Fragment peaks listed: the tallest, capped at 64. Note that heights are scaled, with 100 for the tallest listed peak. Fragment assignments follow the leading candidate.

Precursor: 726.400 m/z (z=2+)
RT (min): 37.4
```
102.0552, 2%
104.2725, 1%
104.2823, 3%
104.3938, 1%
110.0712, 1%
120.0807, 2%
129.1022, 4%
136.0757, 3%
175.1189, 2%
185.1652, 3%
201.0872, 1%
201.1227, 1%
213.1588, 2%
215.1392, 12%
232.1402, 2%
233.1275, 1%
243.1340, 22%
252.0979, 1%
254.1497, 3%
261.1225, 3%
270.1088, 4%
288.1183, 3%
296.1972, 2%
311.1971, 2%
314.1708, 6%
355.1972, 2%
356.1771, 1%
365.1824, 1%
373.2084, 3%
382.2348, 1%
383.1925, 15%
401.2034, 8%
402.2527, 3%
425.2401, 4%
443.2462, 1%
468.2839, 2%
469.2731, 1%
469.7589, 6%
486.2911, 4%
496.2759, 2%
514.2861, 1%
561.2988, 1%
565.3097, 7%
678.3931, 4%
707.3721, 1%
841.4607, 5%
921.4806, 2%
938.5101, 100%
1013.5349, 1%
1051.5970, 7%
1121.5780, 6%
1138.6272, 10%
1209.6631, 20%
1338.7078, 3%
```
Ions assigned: {"y1 +R": 175.1189, "y2 +G": 232.1402, "y5 +YGI": 565.3097, "y6 +I": 678.3931, "y7 +Y": 841.4607, "y8 +P": 938.5101, "y8++": 469.7589, "y9 +L": 1051.5970, "y10 +S": 1138.6272, "y11 +A": 1209.6631, "y12 +E": 1338.7078, "b2 +IE": 243.1340, "b3 +A": 314.1708, "b4 +S": 401.2034, "b5 +L": 514.2861, "y8-NH3": 921.4806, "y10-NH3++": 561.2988, "b4-H2O": 383.1925, "b5-H2O": 496.2759, "a2": 215.1392, "a4": 373.2084, "a5": 486.2911, "int(EA)": 201.0872, "int(SL)": 201.1227, "int(PY-CO)": 233.1275, "int(PY)": 261.1225, "int(EAS-H2O)": 270.1088, "int(EAS)": 288.1183, "int(PYIYGI)": 707.3721, "imm E": 102.0552, "imm Y": 136.0757}
Likeliest peptide: IEASLPYIYGIGR (near certain)
Elemental formula: C68H106N16O19 | Theoretical neutral mass: 1450.7820 Da | Protein match: Small ribosomal subunit protein uS13 (rpsM, B2UNG5) | Location: 15-27 | Species: Akkermansia muciniphila | Neutral mass: 1450.785 Da | Stretches of unproven order: Y9-I11

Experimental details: In terms of species, the sample is from Akkermansia muciniphila ATCC BAA-835. Sample conditions: strain: MucT (ATCC BAA-835); material: cells; medium: basal medium; treatment: vehicle control; time: 12 h. The peptides come from proteins digested with trypsin. Instrument = Orbitrap Exploris 480; fragmentation = HCD.